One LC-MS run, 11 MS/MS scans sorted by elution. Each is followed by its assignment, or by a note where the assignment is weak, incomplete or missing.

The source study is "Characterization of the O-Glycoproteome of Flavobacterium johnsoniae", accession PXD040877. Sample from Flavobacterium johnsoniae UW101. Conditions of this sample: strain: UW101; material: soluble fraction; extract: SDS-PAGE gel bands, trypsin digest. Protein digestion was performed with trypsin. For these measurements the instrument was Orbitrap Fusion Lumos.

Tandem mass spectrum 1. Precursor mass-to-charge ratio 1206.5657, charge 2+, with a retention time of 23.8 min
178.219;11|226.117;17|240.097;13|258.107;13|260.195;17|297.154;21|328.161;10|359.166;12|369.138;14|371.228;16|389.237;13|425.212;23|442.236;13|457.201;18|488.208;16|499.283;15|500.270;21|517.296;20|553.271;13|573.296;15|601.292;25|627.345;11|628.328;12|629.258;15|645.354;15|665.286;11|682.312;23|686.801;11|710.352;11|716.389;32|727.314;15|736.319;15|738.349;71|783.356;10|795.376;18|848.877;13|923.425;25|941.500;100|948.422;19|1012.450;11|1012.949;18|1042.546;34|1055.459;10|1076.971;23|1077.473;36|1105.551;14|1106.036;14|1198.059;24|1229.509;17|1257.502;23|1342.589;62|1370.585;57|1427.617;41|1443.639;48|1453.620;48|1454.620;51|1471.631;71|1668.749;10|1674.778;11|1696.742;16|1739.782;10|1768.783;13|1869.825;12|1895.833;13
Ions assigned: none made
Peptide call: no peptide assigned

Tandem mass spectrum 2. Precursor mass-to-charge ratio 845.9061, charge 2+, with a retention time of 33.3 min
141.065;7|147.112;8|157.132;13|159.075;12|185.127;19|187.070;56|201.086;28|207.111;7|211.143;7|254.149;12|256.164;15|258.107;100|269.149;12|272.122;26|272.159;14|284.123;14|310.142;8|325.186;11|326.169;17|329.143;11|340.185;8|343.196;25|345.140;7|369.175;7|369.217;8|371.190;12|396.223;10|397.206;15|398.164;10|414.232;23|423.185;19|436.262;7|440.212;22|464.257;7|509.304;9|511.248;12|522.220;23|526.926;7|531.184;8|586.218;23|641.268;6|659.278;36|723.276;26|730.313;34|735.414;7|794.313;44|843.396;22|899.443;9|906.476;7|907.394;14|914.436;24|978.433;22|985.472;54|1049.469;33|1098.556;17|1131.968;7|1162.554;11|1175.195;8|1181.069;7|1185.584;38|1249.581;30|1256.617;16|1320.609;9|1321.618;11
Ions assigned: 147.112 y1, 423.185 y3, 586.218 y4, 723.276 y5, 794.313 y6, 907.394 y7, 978.433 y8, 1049.469 y9, 1162.554 y10, 1249.581 y11, 1320.609 y12, 187.070 b2, 258.107 b3, 371.190 b4, 522.220 y4-64, 659.278 y5-64, 730.313 y6-64, 843.396 y7-64, 914.436 y8-64, 985.472 y9-64, 1098.556 y10-64, 1185.584 y11-64, 1256.617 y12-64, 511.248 b6-18, 159.075 a2, 343.196 a4, 254.149 internal-LAS-18, 256.164 internal-ALA, 272.159 internal-LAS, 1321.618 y12 iso1
Peptide call: GEALASIAAIAHM(diox)EM(ox)K
Conf.: 90%
Bonds covered: 13 of 15 | Taxon: Flavobacterium johnsoniae

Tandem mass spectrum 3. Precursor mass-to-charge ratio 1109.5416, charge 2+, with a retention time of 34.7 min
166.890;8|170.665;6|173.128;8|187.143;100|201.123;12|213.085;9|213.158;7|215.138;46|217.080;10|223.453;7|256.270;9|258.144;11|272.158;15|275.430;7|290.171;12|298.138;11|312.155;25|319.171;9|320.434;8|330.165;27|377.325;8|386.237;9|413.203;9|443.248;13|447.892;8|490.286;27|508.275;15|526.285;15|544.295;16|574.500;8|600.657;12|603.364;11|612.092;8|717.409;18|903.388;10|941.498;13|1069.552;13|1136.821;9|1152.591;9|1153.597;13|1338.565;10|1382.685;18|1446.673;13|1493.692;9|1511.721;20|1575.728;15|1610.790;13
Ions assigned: 290.171 y2, 490.286 y4, 603.364 y5, 717.409 y6, 941.498 y8, 1069.552 y9, 1446.673 y12, 1575.728 y13, 215.138 b2, 443.248 b4, 544.295 b5, 272.158 y2-18, 1152.591 y10-64, 1382.685 y12-64, 1511.721 y13-64, 1610.790 y14-64, 526.285 b5-18, 187.143 a2, 173.128 internal-TV-28, 201.123 internal-TV, 217.080 internal-DT, 312.155 internal-IDT-18, 330.165 internal-IDT
Peptide call: TIIDTVETEM(ox)QSHNISLE(me)K
Conf.: 90%
Bonds covered: 11 of 18 | Taxon: Flavobacterium johnsoniae

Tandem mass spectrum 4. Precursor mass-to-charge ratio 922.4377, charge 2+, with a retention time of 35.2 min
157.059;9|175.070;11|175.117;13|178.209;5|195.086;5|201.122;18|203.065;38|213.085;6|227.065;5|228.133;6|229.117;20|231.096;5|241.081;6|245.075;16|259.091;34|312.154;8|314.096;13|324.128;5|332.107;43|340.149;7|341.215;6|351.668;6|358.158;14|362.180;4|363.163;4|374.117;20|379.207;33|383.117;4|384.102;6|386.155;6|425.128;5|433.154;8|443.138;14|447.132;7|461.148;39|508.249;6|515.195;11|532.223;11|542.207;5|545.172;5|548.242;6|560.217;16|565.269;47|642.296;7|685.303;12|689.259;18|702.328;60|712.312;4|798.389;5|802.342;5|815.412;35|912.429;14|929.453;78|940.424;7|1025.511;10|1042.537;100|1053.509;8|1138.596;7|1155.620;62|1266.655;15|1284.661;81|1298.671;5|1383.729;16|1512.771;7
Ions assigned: none made
Peptide call: unknown

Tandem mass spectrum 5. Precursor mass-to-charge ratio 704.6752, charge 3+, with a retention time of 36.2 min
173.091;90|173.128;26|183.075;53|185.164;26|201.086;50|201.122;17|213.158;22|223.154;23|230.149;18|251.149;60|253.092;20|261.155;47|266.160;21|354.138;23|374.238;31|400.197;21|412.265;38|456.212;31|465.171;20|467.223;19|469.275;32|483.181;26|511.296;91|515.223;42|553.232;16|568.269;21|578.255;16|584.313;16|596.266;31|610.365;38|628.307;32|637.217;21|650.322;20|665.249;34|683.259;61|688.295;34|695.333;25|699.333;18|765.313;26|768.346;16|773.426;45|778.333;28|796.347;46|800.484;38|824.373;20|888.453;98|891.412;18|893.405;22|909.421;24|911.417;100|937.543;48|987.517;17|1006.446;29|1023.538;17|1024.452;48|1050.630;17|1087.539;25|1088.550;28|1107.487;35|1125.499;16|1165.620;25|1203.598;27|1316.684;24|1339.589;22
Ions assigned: 261.155 y2, 374.238 y3, 511.296 y4, 610.365 y5, 773.426 y6, 888.453 y7, 987.517 y8, 1203.598 y10, 1316.684 y11, 201.086 b2, 683.259 b6, 796.347 b7, 909.421 b8, 1024.452 b9, 1125.499 b10, 1339.589 b12, 183.075 b2-18, 665.249 b6-18, 778.333 b7-18, 891.412 b8-18, 1006.446 b9-18, 1107.487 b10-18, 173.091 a2, 768.346 a7, 173.128 internal-TV-28, 201.122 internal-TV, 223.154 internal-HL-28, 251.149 internal-HL, 253.092 internal-DH, 354.138 internal-TDH, 400.197 internal-YVH, 467.223 internal-TDHL, 483.181 internal-ETDH, 515.223 internal-DYVH
Peptide call: (ac)-SAETDHLLDTVDYVHLNK
Conf.: 85%
Next best: anything else (prob. 15%)
Bonds covered: 12 of 17 | Taxon: Flavobacterium johnsoniae

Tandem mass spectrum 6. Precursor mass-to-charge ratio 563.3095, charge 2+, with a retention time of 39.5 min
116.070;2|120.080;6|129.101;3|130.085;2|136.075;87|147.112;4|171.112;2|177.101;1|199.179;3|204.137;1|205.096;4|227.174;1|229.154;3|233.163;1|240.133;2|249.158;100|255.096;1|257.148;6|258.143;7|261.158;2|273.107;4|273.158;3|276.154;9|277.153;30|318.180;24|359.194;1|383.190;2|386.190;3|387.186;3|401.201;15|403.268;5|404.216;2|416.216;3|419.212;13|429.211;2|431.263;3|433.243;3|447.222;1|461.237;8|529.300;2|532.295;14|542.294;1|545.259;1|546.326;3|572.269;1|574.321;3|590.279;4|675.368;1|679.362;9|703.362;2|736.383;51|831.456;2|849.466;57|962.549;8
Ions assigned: 147.112 y1, 276.154 y2, 419.212 y3, 532.295 y4, 679.362 y5, 736.383 y6, 849.466 y7, 962.549 y8, 277.153 b2, 129.101 y1-18, 130.085 y1-17, 258.143 y2-18, 401.201 y3-18, 831.456 y7-18, 249.158 a2, 171.112 internal-IG, 177.101 internal-GF-28, 199.179 internal-LI-28, 205.096 internal-GF, 227.174 internal-LI, 229.154 internal-LE(me)-28, 233.163 internal-FL-28, 255.096 internal-E(me)E-18, 257.148 internal-LE(me), 261.158 internal-FL, 273.107 internal-E(me)E, 318.180 internal-IGF, 386.190 internal-LE(me)E, 404.216 internal-FLE(me), 431.263 internal-LIGF, 461.237 internal-GFLE(me), 120.080 immonium F, 136.075 immonium Y
Peptide call: YLIGFLE(me)EK
Conf.: 90%
Bonds covered: 8 of 8 | Taxon: Flavobacterium johnsoniae

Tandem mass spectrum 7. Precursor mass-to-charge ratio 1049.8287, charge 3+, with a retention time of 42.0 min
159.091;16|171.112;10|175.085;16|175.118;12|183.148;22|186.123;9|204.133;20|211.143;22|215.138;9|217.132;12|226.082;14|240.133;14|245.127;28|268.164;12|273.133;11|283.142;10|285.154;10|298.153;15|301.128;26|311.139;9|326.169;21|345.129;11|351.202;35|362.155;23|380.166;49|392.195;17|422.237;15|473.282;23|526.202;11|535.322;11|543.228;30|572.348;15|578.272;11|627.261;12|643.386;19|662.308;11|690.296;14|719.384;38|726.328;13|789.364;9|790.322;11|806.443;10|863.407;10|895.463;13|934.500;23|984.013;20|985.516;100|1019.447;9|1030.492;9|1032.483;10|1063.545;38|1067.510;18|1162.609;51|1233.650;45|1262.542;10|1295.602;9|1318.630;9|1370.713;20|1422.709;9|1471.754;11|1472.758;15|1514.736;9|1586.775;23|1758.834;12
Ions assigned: 204.133 y2, 351.202 y3, 422.237 y4, 535.322 y5, 268.164 y5^2+, 895.463 y8, 1067.510 y10, 380.166 b3, 543.228 b4, 690.296 b5, 789.364 b6, 1019.447 b8, 1262.542 b10, 186.123 y2-18, 226.082 b2-17, 362.155 b3-18, 526.202 b4-17, 1032.483 b16-17^2+, 392.195 internal-PFF, 578.272 internal-PFFW, 159.091 immonium W
Peptide call: NQHYFVTENEKPFFWLGDTGW(ox)LAFGK
Conf.: 40%
Next best: anything else (prob. 60%)

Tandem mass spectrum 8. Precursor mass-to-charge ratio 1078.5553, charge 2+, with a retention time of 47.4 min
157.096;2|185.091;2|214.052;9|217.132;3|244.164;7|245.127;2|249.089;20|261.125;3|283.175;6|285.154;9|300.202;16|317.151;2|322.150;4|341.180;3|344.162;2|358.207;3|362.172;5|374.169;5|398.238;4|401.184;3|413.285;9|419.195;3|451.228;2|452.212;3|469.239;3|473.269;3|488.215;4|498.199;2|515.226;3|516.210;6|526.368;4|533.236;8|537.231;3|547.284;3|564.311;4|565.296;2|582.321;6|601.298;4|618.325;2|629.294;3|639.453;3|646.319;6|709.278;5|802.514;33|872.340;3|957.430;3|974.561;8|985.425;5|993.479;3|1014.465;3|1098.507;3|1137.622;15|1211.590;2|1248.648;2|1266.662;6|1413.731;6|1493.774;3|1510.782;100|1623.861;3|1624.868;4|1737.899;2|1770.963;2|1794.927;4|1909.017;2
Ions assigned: 300.202 y2, 413.285 y3, 526.368 y4, 639.453 y5, 802.514 y6, 974.561 y8, 1137.622 y9, 1266.662 y10, 1413.731 y11, 1510.782 y12, 1623.861 y13, 1737.899 y14, 1794.927 y15, 249.089 b2, 362.172 b3, 419.195 b4, 533.236 b5, 646.319 b6, 283.175 y2-17, 1248.648 y10-18, 185.091 b2-64, 344.162 b3-18, 401.184 b4-18, 469.239 b5-64, 515.226 b5-18, 516.210 b5-17, 582.321 b6-64, 629.294 b6-17, 618.325 a6, 217.132 internal-PF-28, 245.127 internal-PF, 261.125 internal-M(ox)L, 285.154 internal-LGN, 374.169 internal-PFE, 398.238 internal-LGNI, 537.231 internal-PFEY, 709.278 internal-PFEYGD, 1624.868 y13 iso1
Peptide call: TM(ox)LGNIPFEYGDYLIIPR(me2)
Conf.: 90%
Bonds covered: 14 of 17 | Taxon: Flavobacterium johnsoniae

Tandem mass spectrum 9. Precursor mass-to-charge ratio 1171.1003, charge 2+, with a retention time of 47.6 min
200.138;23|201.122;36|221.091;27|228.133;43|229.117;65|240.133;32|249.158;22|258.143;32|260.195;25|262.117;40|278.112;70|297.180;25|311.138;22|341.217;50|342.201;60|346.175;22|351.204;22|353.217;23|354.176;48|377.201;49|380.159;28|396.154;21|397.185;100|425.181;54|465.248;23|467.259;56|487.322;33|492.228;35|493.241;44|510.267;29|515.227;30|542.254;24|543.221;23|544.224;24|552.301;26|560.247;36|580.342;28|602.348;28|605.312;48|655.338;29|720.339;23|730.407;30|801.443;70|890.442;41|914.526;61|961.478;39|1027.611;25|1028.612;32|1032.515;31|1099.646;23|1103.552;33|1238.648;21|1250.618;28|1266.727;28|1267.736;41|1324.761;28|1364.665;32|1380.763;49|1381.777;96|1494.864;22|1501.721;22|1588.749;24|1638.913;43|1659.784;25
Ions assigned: 377.201 y3, 492.228 y4, 605.312 y5, 720.339 y6, 890.442 y8, 961.478 y9, 1032.515 y10, 1103.552 y11, 1250.618 y12, 1364.665 y13, 1501.721 y14, 1588.749 y15, 1659.784 y16, 228.133 b2, 341.217 b3, 1238.648 b11, 258.143 y2-18, 552.301 b5-17, 200.138 a2, 342.201 internal-LLN(deam)
Peptide call: NLLLN(deam)IASHNFAAAGLDLDTEK
Conf.: 60%
Next best: N(deam)LLLNIASHNFAAAGLDLDTEK (prob. 35%)
Taxon: Flavobacterium johnsoniae

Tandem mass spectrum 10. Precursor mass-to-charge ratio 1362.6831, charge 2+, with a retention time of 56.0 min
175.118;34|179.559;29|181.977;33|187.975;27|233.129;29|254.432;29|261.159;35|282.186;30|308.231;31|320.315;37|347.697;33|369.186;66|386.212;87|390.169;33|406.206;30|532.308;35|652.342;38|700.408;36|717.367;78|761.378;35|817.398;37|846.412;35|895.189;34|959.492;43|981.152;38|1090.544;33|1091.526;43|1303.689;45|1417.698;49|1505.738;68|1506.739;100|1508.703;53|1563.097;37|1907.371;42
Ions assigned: 175.118 y1, 386.212 y3, 717.367 y6, 846.412 y7, 959.492 y8, 1090.544 y9, 1417.698 y12, 261.159 b2, 369.186 y3-17, 390.169 internal-IEM(ox)
Peptide call: FLIEM(ox)LTNLQSDVIMLEMSLPNR picked at isotope +1
Conf.: 70%
Next best: FLIEM(ox)LTN(deam)LQSDVIMLEMSLPNR (prob. 15%); anything else (prob. 15%)
Taxon: Flavobacterium johnsoniae

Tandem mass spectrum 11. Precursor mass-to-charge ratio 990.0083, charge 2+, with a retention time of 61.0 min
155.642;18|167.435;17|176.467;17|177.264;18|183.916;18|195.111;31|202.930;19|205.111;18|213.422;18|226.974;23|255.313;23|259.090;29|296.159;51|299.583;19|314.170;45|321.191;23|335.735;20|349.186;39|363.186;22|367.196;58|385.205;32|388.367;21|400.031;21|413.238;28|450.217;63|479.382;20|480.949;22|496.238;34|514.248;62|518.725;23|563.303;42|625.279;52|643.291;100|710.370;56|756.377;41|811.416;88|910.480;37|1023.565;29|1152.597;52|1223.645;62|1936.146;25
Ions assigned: 363.186 y3, 450.217 y4, 563.303 y5, 710.370 y6, 811.416 y7, 910.480 y8, 1023.565 y9, 1223.645 y11, 314.170 b3, 385.205 b4, 514.248 b5, 643.291 b6, 756.377 b7, 195.111 b2-18, 296.159 b3-18, 367.196 b4-18, 496.238 b5-18, 625.279 b6-18, 259.090 internal-EE, 413.238 internal-AELV
Peptide call: (ac)-LGTAEEIAELVTFLSSEK
Conf.: 90%
Bonds covered: 12 of 17 | Taxon: Flavobacterium johnsoniae